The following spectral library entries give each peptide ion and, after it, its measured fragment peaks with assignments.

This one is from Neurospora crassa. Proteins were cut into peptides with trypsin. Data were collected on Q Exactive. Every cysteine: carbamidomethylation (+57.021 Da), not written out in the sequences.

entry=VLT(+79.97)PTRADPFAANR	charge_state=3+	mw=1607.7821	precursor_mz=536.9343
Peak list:
102.055 / 4, 104.053 / 7
110.072 / 29, 112.088 / 14 [imm. R-NH3]
115.087 / 3, 120.081 / 35 [imm. F]
129.103 / 64, 130.087 / 5
136.062 / 5, 136.076 / 15
141.102 / 4, 143.118 / 4
147.113 / 6, 149.045 / 7
152.057 / 7, 153.103 / 4
155.082 / 5, 155.119 / 12
157.109 / 4 [y1-H2O], 158.093 / 12 [y1-NH3]
167.056 / 6, 167.081 / 3
171.113 / 5, 173.128 / 6
175.119 / 44 [y1], 181.097 / 7
183.113 / 4, 183.150 / 5
184.074 / 7, 185.057 / 4
185.165 / 47 [a2], 197.129 / 12
201.125 / 4, 208.225 / 19
208.249 / 13, 211.156 / 4
213.160 / 15 [b2], 217.134 / 5
225.098 / 5, 226.119 / 5
242.151 / 15, 251.151 / 3
252.135 / 4, 270.144 / 5
271.144 / 3, 272.136 / 5 [y2-NH3]
281.050 / 5, 288.203 / 40
296.198 / 6 [b3-H3PO4], 299.062 / 46
302.689 / 11, 302.729 / 6
312.163 / 4, 312.660 / 6
313.157 / 4, 329.193 / 12 [internal-TRA]
337.693 / 6, 338.186 / 6 [y6++]
343.171 / 3 [y3-NH3], 344.980 / 5
359.030 / 5, 360.200 / 12 [y3]
369.199 / 5, 373.198 / 4
376.194 / 4, 394.175 / 5 [b3]
414.210 / 5 [y4-NH3], 424.266 / 6
431.237 / 29 [y4], 454.278 / 5
464.301 / 4, 478.210 / 4
509.277 / 4, 511.305 / 4
519.248 / 5, 524.253 / 4
529.313 / 3, 541.273 / 25 [internal-PTRAD]
555.324 / 5, 559.793 / 4 [y10++]
578.307 / 12 [y5], 608.317 / 35 [y11++]
621.334 / 4, 624.312 / 27
640.826 / 3, 649.834 / 29 [y12-H3PO4++]
652.305 / 14 [b12-NH3++], 658.338 / 4 [y6-NH3]
663.832 / 22, 664.845 / 5
675.357 / 100 [y6], 690.361 / 16
699.375 / 4, 706.372 / 23 [y13-H3PO4++]
737.399 / 5, 745.408 / 4
773.393 / 15, 818.435 / 3
1020.470 / 5, 1489.184 / 3
$$$$
Estimated confidence: 99%

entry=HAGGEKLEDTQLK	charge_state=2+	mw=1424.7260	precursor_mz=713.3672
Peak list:
101.072 / 5 [imm. Q], 110.072 / 100 [imm. H]
110.772 / 2, 112.087 / 3
119.082 / 3, 119.526 / 2
129.103 / 35 [y1-H2O], 130.086 / 6 [y1-NH3]
136.076 / 4, 136.087 / 5
146.692 / 2, 147.113 / 19 [y1]
158.093 / 4, 175.119 / 17
181.109 / 40 [a2], 209.104 / 78 [b2]
225.099 / 12, 226.120 / 4
230.114 / 11 [internal-TQ], 239.114 / 3
244.166 / 15, 248.116 / 5 [b3-H2O]
260.197 / 17 [y2], 266.126 / 5 [b3]
272.172 / 5, 276.167 / 4
310.152 / 2, 323.146 / 3 [b4]
354.141 / 3, 370.243 / 3 [y3-H2O]
371.229 / 3 [y3-NH3], 428.248 / 11 [internal-GEKL]
452.194 / 5 [b5], 460.194 / 3
489.306 / 20 [y4], 521.748 / 3
522.231 / 3, 528.258 / 12
538.297 / 3, 546.260 / 4
566.261 / 4, 596.296 / 3
604.330 / 3 [y5], 618.309 / 5
618.813 / 5, 645.335 / 3
659.346 / 11, 675.334 / 6
677.834 / 5, 683.833 / 20
693.358 / 3 [b7], 696.336 / 3
704.357 / 6 [parent-H2O++], 715.358 / 3 [y6-H2O]
758.419 / 7, 785.374 / 3
810.408 / 4, 887.480 / 4
922.447 / 3, 937.420 / 11 [b9]
952.082 / 3, 974.530 / 5
1015.513 / 9, 1116.561 / 12
1217.616 / 16 [y11], 1218.638 / 5
1288.670 / 5 [y12]
$$$$
Estimated confidence: 99%

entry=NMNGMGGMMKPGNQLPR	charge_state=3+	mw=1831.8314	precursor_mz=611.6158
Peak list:
101.071 / 6 [imm. Q], 102.056 / 6
104.054 / 25 [imm. M], 110.072 / 13
113.072 / 5, 120.081 / 52
124.040 / 32, 127.087 / 8
129.103 / 70, 130.087 / 13
136.076 / 9, 141.066 / 7
143.118 / 7, 147.077 / 5
147.113 / 18, 153.066 / 10
155.082 / 5, 158.093 / 2 [y1-NH3]
159.059 / 6, 159.077 / 2
159.092 / 3, 169.134 / 8
170.093 / 35, 172.072 / 5
173.128 / 3, 175.072 / 2
175.120 / 19 [y1], 184.074 / 2
187.073 / 4, 187.145 / 3
188.038 / 19, 197.129 / 5
201.070 / 4, 201.124 / 5
205.065 / 37, 215.139 / 8
216.099 / 5, 218.097 / 17 [a2]
218.151 / 3, 226.156 / 5
229.065 / 8 [b2-NH3], 235.108 / 4
246.091 / 21 [b2], 249.160 / 5
254.151 / 5, 255.146 / 3 [y2-NH3]
260.144 / 8, 260.196 / 2
261.156 / 7, 263.103 / 7
269.125 / 2 [internal-PGN], 272.173 / 8 [y2]
288.205 / 2, 301.133 / 2
303.113 / 5 [internal-MNG], 317.218 / 5
341.127 / 5, 358.157 / 5
372.190 / 5, 391.219 / 2 [y7++]
397.184 / 2 [internal-PGNQ], 400.130 / 5 [b4-NH3]
419.200 / 2, 431.212 / 2
455.173 / 8, 455.268 / 4 [y8++]
476.213 / 2, 502.297 / 5
510.265 / 4 [internal-PGNQL], 549.285 / 9
573.339 / 8, 641.322 / 3
643.323 / 5 [y12++], 645.389 / 5
648.344 / 3, 673.398 / 5
684.379 / 11 [y6], 685.367 / 5
713.356 / 5, 716.423 / 6
745.402 / 23, 764.400 / 4 [y7-NH3]
781.433 / 100 [y7], 787.475 / 3
802.427 / 35, 804.402 / 6
832.425 / 3, 860.423 / 5
902.497 / 9, 903.473 / 33
905.487 / 2, 909.529 / 13 [y8]
932.475 / 6, 933.470 / 6
961.462 / 6, 1016.559 / 14
1017.547 / 7, 1040.572 / 10 [y9]
1046.576 / 8, 1285.653 / 4 [y12]
$$$$
Estimated confidence: 99%

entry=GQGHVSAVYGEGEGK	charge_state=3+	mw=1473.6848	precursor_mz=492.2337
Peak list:
101.072 / 2 [imm. Q], 102.056 / 9 [imm. E]
110.072 / 85 [imm. H], 112.088 / 4
115.087 / 6, 120.081 / 3
129.067 / 3, 129.103 / 41 [y1-H2O]
130.087 / 14 [y1-NH3], 136.062 / 4
136.064 / 4, 136.076 / 79 [imm. Y]
136.087 / 4, 141.067 / 3
141.103 / 6, 145.062 / 2
147.113 / 12 [y1], 156.077 / 3
157.098 / 3, 158.093 / 3 [a2]
159.077 / 7, 167.094 / 7 [y3++]
169.062 / 4 [b2-NH3], 169.098 / 3
175.120 / 19, 186.088 / 2 [b2]
186.125 / 7 [y2-H2O], 187.072 / 9
187.145 / 3, 189.087 / 3
195.089 / 9, 197.129 / 13
204.135 / 22 [y2], 209.105 / 3
209.141 / 7, 213.172 / 3
215.140 / 21, 221.092 / 2
226.120 / 2, 226.156 / 3
235.119 / 6, 237.136 / 2
238.167 / 3, 239.151 / 19
243.109 / 3 [b3], 244.093 / 3 [internal-GEG]
244.167 / 10, 251.152 / 2
252.110 / 2, 256.178 / 23
284.173 / 2, 294.156 / 3 [internal-GHV]
295.215 / 9, 315.166 / 3 [y3-H2O]
322.188 / 2, 327.251 / 11
333.177 / 2 [y3], 338.184 / 2
354.263 / 9, 355.246 / 9
363.198 / 14, 376.207 / 3
377.242 / 3, 380.170 / 8 [b4]
390.200 / 12 [y4], 407.709 / 4
408.202 / 2, 421.231 / 25
434.214 / 3, 447.285 / 10
448.318 / 7, 451.240 / 3 [a5]
464.310 / 100, 475.279 / 8
479.241 / 3 [b5], 501.231 / 3 [y5-H2O]
519.246 / 8 [y5], 520.226 / 2
529.257 / 4, 538.234 / 3
555.238 / 8, 560.268 / 3
576.266 / 33 [y6], 600.297 / 3
609.313 / 4 [a7], 619.297 / 8 [b7-H2O]
637.311 / 16 [b7], 652.252 / 3
669.281 / 9, 690.341 / 2
701.348 / 7, 708.379 / 3 [a8]
715.430 / 7, 718.358 / 3 [b8-H2O]
723.291 / 3, 736.378 / 7 [b8]
739.328 / 13 [y7], 740.319 / 19
814.401 / 3, 876.413 / 2
$$$$
Estimated confidence: 99%

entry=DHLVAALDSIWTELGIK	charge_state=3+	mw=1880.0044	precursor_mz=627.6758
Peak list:
110.072 / 21 [imm. H], 120.081 / 33
129.103 / 29 [y1-H2O], 130.066 / 25
130.087 / 18 [y1-NH3], 132.081 / 15
136.076 / 32, 141.103 / 7
143.118 / 10 [internal-VA-CO], 147.113 / 38 [y1]
155.119 / 2, 157.061 / 5
157.134 / 7 [internal-AL-CO], 159.078 / 3
159.092 / 92 [imm. W], 159.113 / 2 [y3++]
166.062 / 3, 169.098 / 5
170.061 / 12, 171.114 / 6 [internal-VA]
173.129 / 19 [internal-SI-CO], 175.120 / 12
183.150 / 2, 184.074 / 30
185.056 / 5 [internal-DS-H2O], 185.129 / 5 [internal-AL]
185.165 / 5, 187.087 / 5
199.145 / 5, 199.181 / 5
201.124 / 6 [internal-SI], 203.067 / 3 [internal-DS]
203.104 / 4 [internal-TE-CO], 211.144 / 3
214.120 / 3, 215.140 / 5
225.100 / 3 [a2], 229.119 / 11 [internal-LD]
231.097 / 8 [internal-TE], 235.083 / 5 [b2-H2O]
251.104 / 2, 251.149 / 8 [internal-HL]
253.094 / 66 [b2], 254.150 / 5
260.197 / 15 [y2], 271.107 / 3
284.198 / 7 [internal-LVA], 288.136 / 5 [internal-WT]
298.141 / 7, 300.155 / 10 [internal-ALD]
317.219 / 33 [y3], 348.168 / 8 [b3-H2O]
355.235 / 2 [internal-LVAA], 357.189 / 3
366.178 / 78 [b3], 367.232 / 4
371.194 / 5 [internal-AALD], 380.193 / 5
383.194 / 6, 399.168 / 12 [internal-WTE-H2O]
401.202 / 14 [internal-TELG], 415.228 / 10 [y7-NH3++]
417.176 / 8 [internal-WTE], 430.304 / 45 [y4]
437.251 / 8 [a4], 447.236 / 3 [b4-H2O]
465.247 / 48 [b4], 486.294 / 4
496.279 / 2, 514.285 / 3
536.285 / 48 [b5], 541.336 / 6 [y5-H2O]
543.386 / 6, 559.351 / 17 [y5]
569.270 / 5, 570.262 / 4
579.323 / 8 [a6], 587.285 / 6
589.310 / 6 [b6-H2O], 590.298 / 6
607.321 / 100 [b6], 629.365 / 3
655.342 / 3, 660.395 / 50 [y6]
682.357 / 4, 692.405 / 5
700.375 / 5 [y13-NH3++], 707.370 / 13
720.407 / 24 [b7], 729.466 / 6
806.430 / 5, 807.448 / 5
828.467 / 9 [y7-H2O], 835.429 / 15 [b8]
846.474 / 71 [y7], 904.451 / 21 [b9-H2O]
922.466 / 13 [b9], 959.549 / 4
1007.556 / 2, 1017.533 / 5 [b10-H2O]
$$$$
Estimated confidence: 99%